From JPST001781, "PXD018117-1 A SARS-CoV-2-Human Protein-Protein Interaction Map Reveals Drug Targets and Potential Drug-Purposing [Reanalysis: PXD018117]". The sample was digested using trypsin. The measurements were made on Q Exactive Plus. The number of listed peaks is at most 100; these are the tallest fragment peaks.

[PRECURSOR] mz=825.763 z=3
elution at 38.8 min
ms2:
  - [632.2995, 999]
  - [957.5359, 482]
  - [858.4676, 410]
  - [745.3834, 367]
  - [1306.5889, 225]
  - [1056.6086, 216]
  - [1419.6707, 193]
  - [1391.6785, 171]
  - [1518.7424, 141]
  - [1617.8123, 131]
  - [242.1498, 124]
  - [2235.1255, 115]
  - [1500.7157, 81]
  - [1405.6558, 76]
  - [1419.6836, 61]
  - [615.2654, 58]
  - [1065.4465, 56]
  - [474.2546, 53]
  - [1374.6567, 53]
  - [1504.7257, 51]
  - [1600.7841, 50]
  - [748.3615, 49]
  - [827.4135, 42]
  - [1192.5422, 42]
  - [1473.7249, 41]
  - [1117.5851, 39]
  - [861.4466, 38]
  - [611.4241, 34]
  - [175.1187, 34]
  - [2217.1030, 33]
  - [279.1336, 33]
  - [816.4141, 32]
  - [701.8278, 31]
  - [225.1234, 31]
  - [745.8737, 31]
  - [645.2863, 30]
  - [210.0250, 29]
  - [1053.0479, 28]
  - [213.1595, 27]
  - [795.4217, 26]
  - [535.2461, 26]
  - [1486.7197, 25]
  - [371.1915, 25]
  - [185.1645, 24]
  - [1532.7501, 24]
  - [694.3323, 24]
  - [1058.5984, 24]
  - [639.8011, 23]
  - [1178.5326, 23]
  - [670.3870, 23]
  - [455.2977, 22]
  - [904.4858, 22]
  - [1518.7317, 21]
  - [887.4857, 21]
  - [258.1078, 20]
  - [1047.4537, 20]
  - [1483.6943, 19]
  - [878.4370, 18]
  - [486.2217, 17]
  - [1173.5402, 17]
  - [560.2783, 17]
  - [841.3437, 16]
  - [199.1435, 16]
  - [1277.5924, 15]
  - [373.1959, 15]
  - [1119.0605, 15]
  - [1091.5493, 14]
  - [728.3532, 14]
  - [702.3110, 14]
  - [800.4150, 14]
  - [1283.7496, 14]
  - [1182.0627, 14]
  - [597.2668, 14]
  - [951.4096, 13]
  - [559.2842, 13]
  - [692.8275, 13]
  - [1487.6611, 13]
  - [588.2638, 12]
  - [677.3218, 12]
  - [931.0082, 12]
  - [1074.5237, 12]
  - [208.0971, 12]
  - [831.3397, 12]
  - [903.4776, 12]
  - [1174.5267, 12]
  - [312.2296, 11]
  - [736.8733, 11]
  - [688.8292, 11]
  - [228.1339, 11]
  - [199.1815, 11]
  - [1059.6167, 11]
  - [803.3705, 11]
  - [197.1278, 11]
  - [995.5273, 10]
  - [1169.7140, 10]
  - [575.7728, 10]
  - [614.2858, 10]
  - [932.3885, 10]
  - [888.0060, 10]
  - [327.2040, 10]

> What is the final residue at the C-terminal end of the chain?
Residue: arginine (R).

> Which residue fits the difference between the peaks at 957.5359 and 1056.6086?
The match is valine (V): gap 99.0727, residue mass 99.0684.

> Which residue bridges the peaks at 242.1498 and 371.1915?
It works out to 129.0417, which fits glutamate (E) (residue mass 129.0426).

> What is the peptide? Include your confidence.
#1 LQEDESFTNKNIVVILPSSGER (99%)

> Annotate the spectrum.
  175.1187 y1
  535.2461 y5
  632.2995 y6
  745.3834 y7
  373.1959 y7^2+
  858.4676 y8
  957.5359 y9
  1056.6086 y10
  931.0082 y17^2+
  995.5273 y18^2+
  1053.0479 y19^2+
  242.1498 b2
  371.1915 b3
  486.2217 b4
  615.2654 b5
  1192.5422 b10
  1306.5889 b11
  1419.6707 b12
  1518.7424 b13
  1617.8123 b14
  614.2858 y6-18
  728.3532 y7-17
  2217.1030 y20-17
  225.1234 b2-17
  1174.5267 b10-18
  588.2638 b10-17^2+
  645.2863 b11-17^2+
  701.8278 b12-17^2+
  1600.7841 b14-17
  1391.6785 a12
  185.1645 int(IV-28)
  199.1435 int(VV)
  213.1595 int(IV)
  228.1339 int(NI)
  258.1078 int(QE)
  312.2296 int(IVV)
  327.2040 int(NIV)
  455.2977 int(KNIV)

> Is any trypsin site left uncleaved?
Yes, 1; the enzyme did not cut after K10.

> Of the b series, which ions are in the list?
b2, b3, b4, b5, b10, b11, b12, b13 and b14.

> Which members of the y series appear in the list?
y1, y5, y6, y7, y8, y9, y10, y17, y18 and y19.

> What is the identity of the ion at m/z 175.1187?
The peak at m/z 175.1187 comes from y1, that is, the last residue (R), charge 1+.